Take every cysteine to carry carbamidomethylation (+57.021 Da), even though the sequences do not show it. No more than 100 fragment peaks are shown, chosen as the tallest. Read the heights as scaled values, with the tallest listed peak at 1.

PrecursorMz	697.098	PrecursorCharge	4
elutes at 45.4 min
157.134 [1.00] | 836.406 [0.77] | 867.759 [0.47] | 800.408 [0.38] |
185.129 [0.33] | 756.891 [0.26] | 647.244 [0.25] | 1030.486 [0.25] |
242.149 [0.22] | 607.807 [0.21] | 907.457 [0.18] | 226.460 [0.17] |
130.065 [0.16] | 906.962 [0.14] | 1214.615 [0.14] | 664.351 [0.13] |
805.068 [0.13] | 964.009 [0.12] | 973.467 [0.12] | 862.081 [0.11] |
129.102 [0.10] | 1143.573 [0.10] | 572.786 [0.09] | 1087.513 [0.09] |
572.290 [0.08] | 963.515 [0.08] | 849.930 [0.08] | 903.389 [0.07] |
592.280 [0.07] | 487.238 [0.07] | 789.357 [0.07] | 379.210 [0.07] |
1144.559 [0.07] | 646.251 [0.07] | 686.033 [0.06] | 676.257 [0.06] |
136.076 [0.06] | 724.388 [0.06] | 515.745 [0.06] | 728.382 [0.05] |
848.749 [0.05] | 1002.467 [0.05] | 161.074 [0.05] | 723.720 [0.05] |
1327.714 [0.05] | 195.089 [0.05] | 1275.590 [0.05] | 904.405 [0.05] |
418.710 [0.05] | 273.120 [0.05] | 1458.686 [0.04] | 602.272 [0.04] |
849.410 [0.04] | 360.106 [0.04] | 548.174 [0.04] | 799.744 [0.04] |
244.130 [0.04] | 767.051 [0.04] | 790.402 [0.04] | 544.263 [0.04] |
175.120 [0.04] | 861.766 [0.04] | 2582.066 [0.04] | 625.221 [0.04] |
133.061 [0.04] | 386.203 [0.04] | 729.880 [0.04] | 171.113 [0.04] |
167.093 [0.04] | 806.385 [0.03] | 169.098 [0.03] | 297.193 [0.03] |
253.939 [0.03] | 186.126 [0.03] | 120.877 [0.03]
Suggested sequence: ALGMDEDKLNVSGGAIALGHPFGMTGAR
Match confidence: confident, 99%
Close rivals: none close
Modified residues: none
Elemental formula: C119H193N35O38S2
Matched intensity: 73%
Cleavages seen: 18 of 27
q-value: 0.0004
Observed mass: 2784.363 Da
Identified fragments:
175.12	y1
592.28	y6
836.41	y8
418.71	y8++
1030.49	y10
515.75	y10++
1143.57	y11
572.29	y11++
1214.62	y12
607.81	y12++
1327.71	y13
664.35	y13++
728.38	y15++
756.89	y16++
800.41	y17++
849.93	y18++
963.52	y20++
723.72	y22+++
805.07	y24+++
848.75	y25+++
867.76	y26+++
185.13	b2
242.15	b3
973.47	b9
487.24	b9++
1087.51	b10
544.26	b10++
1458.69	b15
906.96	b19++
157.13	a2
167.09	internal GH-CO
171.11	internal LG
195.09	internal GH
244.13	internal DK
273.12	internal SGGA
360.11	internal DED
379.21	internal ALGH
907.46	b19++ isotope
964.01	y20++ isotope

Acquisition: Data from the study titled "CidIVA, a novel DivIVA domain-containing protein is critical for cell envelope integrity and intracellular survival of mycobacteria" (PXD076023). Digestion was done with trypsin. Acquisition details: instrument orbitrap, fragmentation HCD.